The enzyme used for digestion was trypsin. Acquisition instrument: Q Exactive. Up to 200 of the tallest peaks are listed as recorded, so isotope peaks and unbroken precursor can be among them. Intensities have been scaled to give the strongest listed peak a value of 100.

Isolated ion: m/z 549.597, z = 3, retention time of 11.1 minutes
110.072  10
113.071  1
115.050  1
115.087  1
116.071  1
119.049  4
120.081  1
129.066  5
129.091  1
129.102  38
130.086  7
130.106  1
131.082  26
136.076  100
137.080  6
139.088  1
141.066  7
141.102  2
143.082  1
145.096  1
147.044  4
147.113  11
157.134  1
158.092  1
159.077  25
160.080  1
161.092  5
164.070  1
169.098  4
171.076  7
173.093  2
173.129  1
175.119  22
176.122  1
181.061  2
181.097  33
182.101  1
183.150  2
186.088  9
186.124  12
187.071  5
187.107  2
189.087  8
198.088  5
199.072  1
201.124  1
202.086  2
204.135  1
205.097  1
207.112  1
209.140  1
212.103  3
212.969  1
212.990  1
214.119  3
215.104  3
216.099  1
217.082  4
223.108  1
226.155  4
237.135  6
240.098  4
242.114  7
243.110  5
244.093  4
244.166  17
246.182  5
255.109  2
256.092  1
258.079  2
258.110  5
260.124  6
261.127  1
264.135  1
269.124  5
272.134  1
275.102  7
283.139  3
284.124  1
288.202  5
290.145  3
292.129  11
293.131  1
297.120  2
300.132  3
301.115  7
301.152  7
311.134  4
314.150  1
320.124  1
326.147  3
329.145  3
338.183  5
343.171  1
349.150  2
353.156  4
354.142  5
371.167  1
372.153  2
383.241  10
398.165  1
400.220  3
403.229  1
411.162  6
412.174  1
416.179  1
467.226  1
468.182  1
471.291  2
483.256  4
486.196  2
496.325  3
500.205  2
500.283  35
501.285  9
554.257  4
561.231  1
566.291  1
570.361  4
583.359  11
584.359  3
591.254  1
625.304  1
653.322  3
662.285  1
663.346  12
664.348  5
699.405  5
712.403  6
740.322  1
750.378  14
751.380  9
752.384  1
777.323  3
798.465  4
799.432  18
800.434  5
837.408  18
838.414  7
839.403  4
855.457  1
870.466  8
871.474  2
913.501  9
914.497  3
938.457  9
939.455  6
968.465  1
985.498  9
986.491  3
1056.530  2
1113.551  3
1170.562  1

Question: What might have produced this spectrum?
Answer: YQGGAGGADASESLHVK
Estimated confidence: 0.99

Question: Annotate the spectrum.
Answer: 136.076 (imm. Y), 129.102 (y1-H2O), 799.432 (y7), 147.113 (y1), 583.359 (y5), 292.129 (b2), 383.241 (y3), 110.072 (imm. H), 186.088 (int(GGA)), 985.498 (y9), 870.466 (y8), 275.102 (b2-NH3), 130.086 (y1-NH3), 301.115 (int(GGAD)), 137.080 (imm. Y isotope), 712.403 (y6), 246.182 (y2), 800.434 (y7 isotope), 243.110 (int(QGG)), 338.183 (int(SLH)), 258.110 (int(ADA)), 244.093 (int(GAD)), 584.359 (y5 isotope), 400.220 (y7++), 496.325 (y4), 1113.551 (y11), 777.323 (b9), 349.150 (b3), 871.474 (y8 isotope), 1056.530 (y10), 264.135 (a2), 591.254 (b7), 293.131 (b2 isotope), 467.226 (int(ESLH)), 662.285 (b8), 968.465 (y9-NH3), 130.106 (y1-H2O isotope)
Probably mixed in: SVNVEVNLPK, charge 2, m/z 549.81; its peaks: 187.107 (b2), 244.166 (y2), 301.152 (b3), 471.291 (y4), 570.361 (y5), 699.405 (y6), 855.457 (b8)